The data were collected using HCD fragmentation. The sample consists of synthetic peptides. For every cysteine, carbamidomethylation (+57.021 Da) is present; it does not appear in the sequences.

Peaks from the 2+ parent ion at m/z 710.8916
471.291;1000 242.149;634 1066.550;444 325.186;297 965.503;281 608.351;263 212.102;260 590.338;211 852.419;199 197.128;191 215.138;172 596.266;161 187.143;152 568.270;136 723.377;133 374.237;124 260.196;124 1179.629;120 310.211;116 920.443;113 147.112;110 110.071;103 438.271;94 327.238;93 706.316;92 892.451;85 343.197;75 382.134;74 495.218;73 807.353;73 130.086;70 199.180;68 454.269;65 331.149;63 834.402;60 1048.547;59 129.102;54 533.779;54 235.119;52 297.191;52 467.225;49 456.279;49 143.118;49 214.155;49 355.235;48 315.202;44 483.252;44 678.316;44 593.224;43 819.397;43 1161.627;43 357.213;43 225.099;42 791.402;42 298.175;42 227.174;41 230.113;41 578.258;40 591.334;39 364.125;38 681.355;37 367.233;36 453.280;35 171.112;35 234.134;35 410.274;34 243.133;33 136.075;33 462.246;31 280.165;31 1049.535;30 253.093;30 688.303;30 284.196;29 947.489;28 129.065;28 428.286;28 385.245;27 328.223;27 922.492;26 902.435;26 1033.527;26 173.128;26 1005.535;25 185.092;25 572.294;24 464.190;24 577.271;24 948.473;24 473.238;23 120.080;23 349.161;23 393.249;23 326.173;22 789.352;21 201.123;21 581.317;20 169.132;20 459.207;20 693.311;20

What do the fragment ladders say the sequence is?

In neutral form, the 2+ precursor at m/z 710.8916 has a mass of 1419.769 Da.

In the y series, reading runs from the C-terminus and begins at water plus a proton (19.018):
y1 147.112: +128.094 = K
y2 260.196: +113.084 = L/I
y3 374.237: +114.041 = N
y4 471.291: +97.054 = P
y5 608.351: +137.060 = H
y6 723.377: +115.026 = D
y7 852.419: +129.042 = E
y8 965.503: +113.084 = L/I
y9 1066.550: +101.047 = T
y10 1179.629: +113.079 = L/I
MH+ minus the last y ion: 241.15 = a mass that would fit L/I + Q

b ladder, read from the N-terminal end, beginning with a proton (1.007):
b? 129.065: +128.058 = a mass that would fit Q, or A + G
b? 242.149: +113.084 = L/I
b? 355.235: +113.086 = L/I
b? 456.279: +101.044 = T

Reading, N- to C-terminus: <gap 128.058>LLTLEDHPNLK (unresolved stretches are given as masses). L = Leu or Ile.

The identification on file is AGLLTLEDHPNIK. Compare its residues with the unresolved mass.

128.058 = AG (calculated 128.059)
The whole peptide comes to 1419.772 Da, against 1419.769 measured.

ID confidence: 0.99
Labelled peaks: 110.071 imm(H); 129.065 b2; 129.102 y1-H2O; 130.086 y1-NH3; 143.118 GL-CO internal; 147.112 y1; 171.112 GL internal; 187.143 LT-CO internal; 197.128 LT-H2O internal; 199.180 LL-CO internal; 212.102 PN internal; 214.155 a3; 215.138 LT internal; 225.099 DH-CO internal; 227.174 LL internal; 235.119 HP internal; 242.149 b3; 243.133 LE internal; 253.093 DH internal; 260.196 y2; 284.196 GLL internal; 310.211 LLT-H2O internal; 325.186 PNI internal; 327.238 a4; 328.223 LLT internal; 349.161 HPN internal; 355.235 b4; 357.213 y3-NH3; 364.125 EDH-H2O internal; 374.237 y3; 382.134 EDH internal; 385.245 GLLT internal; 428.286 a5; 438.271 b5-H2O; 453.280 y4-H2O; 454.269 y4-NH3; 456.279 b5; 459.207 TLED internal; 462.246 HPNI internal; 464.190 DHPN internal; 471.291 y4; 483.252 y8^2+; 495.218 LEDH internal; 533.779 y9^2+; 572.294 b11-H2O^2+; 581.317 y10-H2O^2+; 608.351 y5; 723.377 y6; 834.402 y7-H2O; 852.419 y7; 947.489 y8-H2O; 948.473 y8-NH3; 965.503 y8; 1048.547 y9-H2O; 1066.550 y9; 1161.627 y10-H2O; 1179.629 y10